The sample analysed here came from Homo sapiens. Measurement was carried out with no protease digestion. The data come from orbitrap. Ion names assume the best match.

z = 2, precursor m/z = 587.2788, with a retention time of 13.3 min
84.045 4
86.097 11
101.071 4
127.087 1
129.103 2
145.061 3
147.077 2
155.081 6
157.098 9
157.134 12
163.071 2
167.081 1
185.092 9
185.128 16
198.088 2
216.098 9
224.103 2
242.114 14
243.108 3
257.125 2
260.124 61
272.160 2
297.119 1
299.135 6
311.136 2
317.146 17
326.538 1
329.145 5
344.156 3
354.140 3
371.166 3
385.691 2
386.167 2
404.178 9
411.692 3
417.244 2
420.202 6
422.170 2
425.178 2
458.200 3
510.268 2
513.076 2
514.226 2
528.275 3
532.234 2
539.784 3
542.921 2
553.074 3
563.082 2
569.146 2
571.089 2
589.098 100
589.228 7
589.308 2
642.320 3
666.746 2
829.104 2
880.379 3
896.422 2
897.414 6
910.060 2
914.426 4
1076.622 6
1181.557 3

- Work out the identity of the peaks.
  {"y3": 260.124, "y4": 317.146, "b2": 185.128, "y3-H2O": 242.114, "a2": 157.134, "imm. L/I": 86.097, "internal PS-CO": 157.098, "internal PS": 185.092, "internal SQ": 216.098, "y5": 404.178, "internal GP": 155.081, "b9-NH3": 897.414, "y4-H2O": 299.135, "internal SGPS": 329.145, "b9": 914.426, "imm. Q": 101.071, "imm. Q-NH3": 84.045, "b5": 528.275, "internal SQQ": 344.156, "y2-H2O": 145.061, "b6": 642.320, "internal SQQN": 458.200, "internal QN": 243.108, "internal QQN": 371.166, "y6-H2O": 514.226, "y6": 532.234, "internal QQ": 257.125, "b3": 272.160, "b9-H2O": 896.422, "y5-H2O": 386.167, "internal SQ-H2O": 198.088, "b5-H2O": 510.268, "y2": 163.071, "internal GP-CO": 127.087, "internal PS-H2O": 167.081}

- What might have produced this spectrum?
  LASQQNQSGPSG
Confidence in the match: high, 99%

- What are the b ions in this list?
  b2, b3, b5, b6 and b9.

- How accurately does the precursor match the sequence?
  Error in ppm: +0.7 (calculated m/z 587.2784).

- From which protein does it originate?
  TAR DNA-binding protein 43 (TARDBP, Q13148), residues 340 to 351.